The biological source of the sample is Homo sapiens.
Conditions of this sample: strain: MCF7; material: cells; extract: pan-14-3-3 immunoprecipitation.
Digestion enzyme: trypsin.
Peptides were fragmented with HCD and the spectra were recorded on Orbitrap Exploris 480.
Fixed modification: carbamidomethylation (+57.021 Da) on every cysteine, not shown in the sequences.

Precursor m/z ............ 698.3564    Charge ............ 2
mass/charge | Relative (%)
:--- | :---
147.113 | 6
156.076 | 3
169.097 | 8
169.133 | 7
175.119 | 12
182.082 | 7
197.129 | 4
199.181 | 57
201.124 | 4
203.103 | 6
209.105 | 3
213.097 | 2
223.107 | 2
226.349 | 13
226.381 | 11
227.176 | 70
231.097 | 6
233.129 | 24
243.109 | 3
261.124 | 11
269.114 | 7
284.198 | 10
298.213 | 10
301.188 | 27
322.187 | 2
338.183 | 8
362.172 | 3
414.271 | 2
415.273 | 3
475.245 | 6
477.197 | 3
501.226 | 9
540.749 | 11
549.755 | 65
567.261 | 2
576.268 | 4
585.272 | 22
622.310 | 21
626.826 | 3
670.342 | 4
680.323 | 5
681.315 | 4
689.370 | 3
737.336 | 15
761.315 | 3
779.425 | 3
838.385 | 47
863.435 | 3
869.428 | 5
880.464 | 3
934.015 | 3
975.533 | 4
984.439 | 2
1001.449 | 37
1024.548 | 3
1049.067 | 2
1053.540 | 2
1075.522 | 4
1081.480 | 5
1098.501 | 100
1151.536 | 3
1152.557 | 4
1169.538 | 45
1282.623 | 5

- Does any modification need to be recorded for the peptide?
  No modification to report.

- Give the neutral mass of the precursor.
  The value is 1394.698 Da, the product of (m/z − 1.00728) and 2.

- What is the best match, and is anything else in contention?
  1. ILAPYTDFHYR (almost certain, 99%)

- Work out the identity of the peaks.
  - 169.097: AP internal
- 175.119: y1
- 199.181: a2
- 227.176: b2
- 233.129: PY-CO internal
- 261.124: PY internal
- 298.213: b3
- 338.183: y2
- 362.172: PYT internal
- 475.245: y3
- 477.197: PYTD internal
- 501.226: y7 2+
- 540.749: y8-H2O 2+
- 549.755: y8 2+
- 576.268: y9-H2O 2+
- 585.272: y9 2+
- 622.310: y4
- 737.336: y5
- 838.385: y6
- 1001.449: y7
- 1081.480: y8-NH3
- 1098.501: y8
- 1151.536: y9-H2O
- 1169.538: y9
- 1282.623: y10

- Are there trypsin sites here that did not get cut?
  No.